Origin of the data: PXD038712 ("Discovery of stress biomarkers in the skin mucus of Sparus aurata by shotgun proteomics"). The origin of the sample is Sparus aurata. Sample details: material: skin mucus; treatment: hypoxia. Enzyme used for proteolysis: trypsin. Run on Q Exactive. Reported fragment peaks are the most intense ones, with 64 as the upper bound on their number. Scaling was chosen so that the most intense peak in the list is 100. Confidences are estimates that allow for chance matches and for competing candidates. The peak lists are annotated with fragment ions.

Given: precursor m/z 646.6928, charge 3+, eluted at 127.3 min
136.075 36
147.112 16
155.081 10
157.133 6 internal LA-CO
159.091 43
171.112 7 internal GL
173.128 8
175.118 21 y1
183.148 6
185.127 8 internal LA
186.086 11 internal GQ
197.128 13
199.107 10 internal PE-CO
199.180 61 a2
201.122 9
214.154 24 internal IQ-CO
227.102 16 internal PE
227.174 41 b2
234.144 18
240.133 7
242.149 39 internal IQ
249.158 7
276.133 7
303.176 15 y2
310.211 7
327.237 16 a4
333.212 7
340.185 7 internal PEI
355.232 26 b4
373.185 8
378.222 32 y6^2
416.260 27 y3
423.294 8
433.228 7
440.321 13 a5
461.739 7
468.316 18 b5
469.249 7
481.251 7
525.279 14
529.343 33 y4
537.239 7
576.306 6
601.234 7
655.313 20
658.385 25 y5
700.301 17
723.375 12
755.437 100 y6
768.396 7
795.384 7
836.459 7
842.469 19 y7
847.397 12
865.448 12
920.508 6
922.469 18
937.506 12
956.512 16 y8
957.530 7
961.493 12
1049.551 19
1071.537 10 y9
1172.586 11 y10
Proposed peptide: LLAGLLGQTDNSPEIIQR
Assignment confidence: toss-up
Runners-up: LLAGLLGQTDNSPELIQR [toss-up]
These differ only by I and L, which have the same mass.
Neutral mass: 1937.057 Da